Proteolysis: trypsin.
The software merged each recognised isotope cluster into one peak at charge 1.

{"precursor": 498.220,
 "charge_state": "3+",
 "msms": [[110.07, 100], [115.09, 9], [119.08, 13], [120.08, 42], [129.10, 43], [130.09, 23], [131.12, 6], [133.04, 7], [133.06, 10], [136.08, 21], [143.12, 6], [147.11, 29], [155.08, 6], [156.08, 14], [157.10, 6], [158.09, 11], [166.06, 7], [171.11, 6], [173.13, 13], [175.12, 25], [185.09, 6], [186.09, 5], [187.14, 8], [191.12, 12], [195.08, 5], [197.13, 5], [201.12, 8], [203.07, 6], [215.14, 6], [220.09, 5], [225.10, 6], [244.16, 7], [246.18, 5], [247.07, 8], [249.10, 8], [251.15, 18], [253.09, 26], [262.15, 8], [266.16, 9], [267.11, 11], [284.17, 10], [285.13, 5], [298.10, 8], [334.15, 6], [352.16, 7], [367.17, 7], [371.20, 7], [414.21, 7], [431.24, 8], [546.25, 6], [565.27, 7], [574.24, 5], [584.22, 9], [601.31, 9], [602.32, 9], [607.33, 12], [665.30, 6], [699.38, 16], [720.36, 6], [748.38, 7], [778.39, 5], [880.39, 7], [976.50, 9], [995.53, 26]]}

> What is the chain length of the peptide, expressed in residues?
The peptide is 12 residues long.

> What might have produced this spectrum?
TQHC[Carbamidomethyl]GPFSM[Oxidation]FHK
ID confidence: firm
Could also be: nothing close

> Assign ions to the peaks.
m/z 110.07: Imm-H
m/z 120.08: Imm-F
m/z 129.10: y1-H2O
m/z 130.09: y1-NH3
m/z 133.04: Imm-C(cam)
m/z 147.11: y1
m/z 266.16: y2-H2O
m/z 284.17: y2
m/z 367.17: b3
m/z 414.21: y3-NH3
m/z 431.24: y3
m/z 584.22: b5
m/z 601.31: y5-CH4SO
m/z 665.30: y5

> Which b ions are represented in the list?
b3 and b5.